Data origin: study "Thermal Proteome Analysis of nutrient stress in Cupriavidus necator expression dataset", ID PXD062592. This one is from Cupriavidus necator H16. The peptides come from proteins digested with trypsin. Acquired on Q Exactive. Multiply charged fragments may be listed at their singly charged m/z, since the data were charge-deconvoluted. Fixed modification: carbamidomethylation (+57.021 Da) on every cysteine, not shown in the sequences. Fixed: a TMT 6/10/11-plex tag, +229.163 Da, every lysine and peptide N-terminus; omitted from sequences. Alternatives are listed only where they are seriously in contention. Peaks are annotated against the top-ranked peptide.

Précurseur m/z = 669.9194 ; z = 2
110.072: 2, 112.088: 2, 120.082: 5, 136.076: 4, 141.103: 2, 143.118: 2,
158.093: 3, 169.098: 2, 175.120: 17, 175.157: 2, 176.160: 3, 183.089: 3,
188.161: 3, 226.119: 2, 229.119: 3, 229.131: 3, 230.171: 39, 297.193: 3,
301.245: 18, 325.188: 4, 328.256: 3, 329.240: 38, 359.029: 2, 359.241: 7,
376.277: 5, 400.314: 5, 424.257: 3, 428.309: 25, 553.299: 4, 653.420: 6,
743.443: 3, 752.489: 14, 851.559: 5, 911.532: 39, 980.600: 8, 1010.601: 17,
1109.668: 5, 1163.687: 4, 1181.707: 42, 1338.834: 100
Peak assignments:
- y(1), 175.12
- y(3), 359.24
- y(7), 743.44
- y(9), 911.53
- y(10), 1010.60
- b(1), 329.24
- b(2), 428.31
- b(5), 653.42
- b(6), 752.49
- b(7), 851.56
- b(8), 980.60
- y(1)-NH3, 158.09
- y(2)-NH3, 229.13
- a(1), 301.25
- a(2), 400.31
- parent, 1338.83
- int PA-CO, 141.10
- int PA, 169.10
- int PAG, 226.12
- int VE, 229.12
- int VPAG, 325.19
- int PAGVV, 424.26
- int PAGVVE, 553.30
- imm R-NH3, 112.09
- intact tag, 230.17
Interpretation: VVPAGVVEIAR
Est. probability: 99%
Close rivals: n/a
Formula: C58[13C]4H108N15[15N]O16
Error: +0.7 ppm
Intensity explained: 81%
Bond coverage: 8 of 10
Neutral mass: 1337.824 Da
Stretches of unproven order: P3-A4, I9-A10